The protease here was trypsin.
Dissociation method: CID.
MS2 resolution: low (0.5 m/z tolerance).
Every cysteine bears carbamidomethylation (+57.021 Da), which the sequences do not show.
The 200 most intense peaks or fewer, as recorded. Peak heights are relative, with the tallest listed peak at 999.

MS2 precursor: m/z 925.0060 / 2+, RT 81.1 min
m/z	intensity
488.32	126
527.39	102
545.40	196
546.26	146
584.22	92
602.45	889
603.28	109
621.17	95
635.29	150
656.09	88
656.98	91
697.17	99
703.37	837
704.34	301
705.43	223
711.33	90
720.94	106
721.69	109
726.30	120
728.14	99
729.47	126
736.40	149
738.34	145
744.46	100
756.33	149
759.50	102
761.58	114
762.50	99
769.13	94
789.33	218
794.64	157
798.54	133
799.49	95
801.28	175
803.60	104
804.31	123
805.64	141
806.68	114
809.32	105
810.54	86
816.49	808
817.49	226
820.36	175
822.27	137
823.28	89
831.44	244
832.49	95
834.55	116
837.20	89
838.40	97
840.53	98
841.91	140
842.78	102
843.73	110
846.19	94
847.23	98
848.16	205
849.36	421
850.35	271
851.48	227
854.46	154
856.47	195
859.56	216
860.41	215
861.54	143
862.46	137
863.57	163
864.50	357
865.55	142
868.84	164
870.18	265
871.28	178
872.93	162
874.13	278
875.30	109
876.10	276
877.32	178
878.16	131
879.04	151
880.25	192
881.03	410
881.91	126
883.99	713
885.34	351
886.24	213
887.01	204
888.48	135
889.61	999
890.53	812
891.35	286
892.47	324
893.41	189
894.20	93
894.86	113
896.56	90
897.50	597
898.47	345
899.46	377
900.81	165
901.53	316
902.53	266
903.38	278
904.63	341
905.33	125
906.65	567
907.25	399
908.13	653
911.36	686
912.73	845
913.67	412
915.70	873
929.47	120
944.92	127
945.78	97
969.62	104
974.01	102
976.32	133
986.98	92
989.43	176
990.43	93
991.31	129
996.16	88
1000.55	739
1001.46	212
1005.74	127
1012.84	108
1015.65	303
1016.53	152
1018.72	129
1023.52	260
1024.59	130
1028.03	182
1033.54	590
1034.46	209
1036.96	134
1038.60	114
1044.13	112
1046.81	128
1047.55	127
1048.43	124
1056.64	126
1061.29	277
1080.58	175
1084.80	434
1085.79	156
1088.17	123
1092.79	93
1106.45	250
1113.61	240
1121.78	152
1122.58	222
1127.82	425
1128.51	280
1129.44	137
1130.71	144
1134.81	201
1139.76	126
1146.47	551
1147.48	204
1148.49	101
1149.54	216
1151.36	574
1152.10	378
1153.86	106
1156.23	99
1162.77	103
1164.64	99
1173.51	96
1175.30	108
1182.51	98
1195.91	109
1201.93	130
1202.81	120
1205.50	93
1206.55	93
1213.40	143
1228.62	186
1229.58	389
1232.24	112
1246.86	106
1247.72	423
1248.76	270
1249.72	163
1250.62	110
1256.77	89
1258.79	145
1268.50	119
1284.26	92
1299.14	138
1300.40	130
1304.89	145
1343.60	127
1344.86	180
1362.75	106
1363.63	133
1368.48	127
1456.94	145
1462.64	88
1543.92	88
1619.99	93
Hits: {"TQYLDDIAILTGGTVIR": "99%"}
PTMs: none
Chemical formula: C82H137N21O27
Theoretical neutral mass: 1847.9993 Da
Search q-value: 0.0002
Order not fixed by the main ion series: T1-D5, V15-R17
Matched peaks: 488.32 y4; 545.40 y5 +G; 602.45 y6 +G; 703.37 y7 +T; 816.49 y8 +L; 929.47 y9 +I; 1000.55 y10 +A; 1113.61 y11 +I; 1228.62 y12 +D; 849.36 b7; 1033.54 b9 +AI; 1146.47 b10 +L; 1247.72 b11 +T; 1462.64 b14 +GGT; 903.38 b8-NH3; 1229.58 b11-H2O; 915.70 prec-H2O^2; 704.34 y7 M+1; 817.49 y8 M+1; 850.35 b7 M+1; 1001.46 y10 M+1; 1034.46 b9 M+1; 1147.48 b10 M+1; 1248.76 b11 M+1